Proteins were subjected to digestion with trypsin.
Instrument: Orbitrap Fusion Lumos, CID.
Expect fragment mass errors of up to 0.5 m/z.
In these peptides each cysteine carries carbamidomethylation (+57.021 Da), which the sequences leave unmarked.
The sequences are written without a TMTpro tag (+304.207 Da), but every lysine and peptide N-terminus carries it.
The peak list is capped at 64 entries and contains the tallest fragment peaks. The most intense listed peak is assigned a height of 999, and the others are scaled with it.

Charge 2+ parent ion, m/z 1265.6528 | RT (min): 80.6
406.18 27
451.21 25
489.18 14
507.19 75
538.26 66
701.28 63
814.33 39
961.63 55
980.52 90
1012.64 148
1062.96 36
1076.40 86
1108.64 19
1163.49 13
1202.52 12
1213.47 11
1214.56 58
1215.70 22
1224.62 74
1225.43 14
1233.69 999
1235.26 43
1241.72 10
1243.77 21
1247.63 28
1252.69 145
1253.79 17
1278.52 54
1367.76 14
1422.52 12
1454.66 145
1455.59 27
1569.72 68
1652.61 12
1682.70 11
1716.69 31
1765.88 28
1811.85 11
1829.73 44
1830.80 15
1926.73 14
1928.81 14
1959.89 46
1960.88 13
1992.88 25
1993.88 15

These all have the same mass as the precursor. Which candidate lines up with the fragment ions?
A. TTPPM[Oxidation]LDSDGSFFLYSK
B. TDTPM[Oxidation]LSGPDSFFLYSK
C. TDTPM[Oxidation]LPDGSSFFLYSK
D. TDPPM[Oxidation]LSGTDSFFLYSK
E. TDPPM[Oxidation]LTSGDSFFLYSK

The answer is A.

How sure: 95%
Fragment assignments: 406.18: b1; 451.21: y1; 489.18: b2-H2O; 507.19: b2; 538.26: y2; 814.33: y4; 1012.64: y15^2; 1062.96: y16^2; 1076.40: b7; 1108.64: y6; 1163.49: b8; 1252.69: y8; 1253.79: y8 iso1; 1278.52: b9; 1422.52: b11; 1454.66: y10; 1455.59: y10 iso1; 1716.69: b13; 1992.88: b15; 1993.88: b15 iso1